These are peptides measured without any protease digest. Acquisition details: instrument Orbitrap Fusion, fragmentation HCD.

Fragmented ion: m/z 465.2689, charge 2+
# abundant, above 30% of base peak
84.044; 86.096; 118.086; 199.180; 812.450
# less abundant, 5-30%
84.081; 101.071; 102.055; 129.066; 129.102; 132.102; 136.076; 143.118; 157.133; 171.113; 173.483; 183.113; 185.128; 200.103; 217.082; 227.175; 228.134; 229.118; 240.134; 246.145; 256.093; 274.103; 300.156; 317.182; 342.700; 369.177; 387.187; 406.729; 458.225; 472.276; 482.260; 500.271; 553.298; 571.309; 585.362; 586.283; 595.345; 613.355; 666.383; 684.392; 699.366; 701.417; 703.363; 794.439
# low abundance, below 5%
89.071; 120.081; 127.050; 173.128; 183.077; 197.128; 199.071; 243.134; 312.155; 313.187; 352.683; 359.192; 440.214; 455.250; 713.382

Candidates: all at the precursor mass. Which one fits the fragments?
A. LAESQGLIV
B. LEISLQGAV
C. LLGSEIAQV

Result: C, LLGSEIAQV.

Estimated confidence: 99%
Identified fragments: 84.044 -> E-18 immonium, 86.096 -> L/I immonium, 101.071 -> Q immonium, 102.055 -> E immonium, 118.086 -> y1, 143.118 -> int LG-28, 157.133 -> int IA-28, 171.113 -> int LG, 185.128 -> int IA, 199.071 -> int SE-18, 199.180 -> a2, 200.103 -> int AQ, 217.082 -> int SE, 227.175 -> b2, 228.134 -> y2-18, 229.118 -> y2-17, 243.134 -> int EI, 246.145 -> y2, 256.093 -> int GSE-18, 274.103 -> int GSE, 300.156 -> y3-17, 313.187 -> int IAQ, 317.182 -> y3, 387.187 -> int LGSE, 472.276 -> a5, 482.260 -> b5-18, 500.271 -> b5, 585.362 -> a6, 595.345 -> b6-18, 613.355 -> b6, 666.383 -> b7-18, 684.392 -> b7, 703.363 -> y7, 794.439 -> b8-18, 812.450 -> b8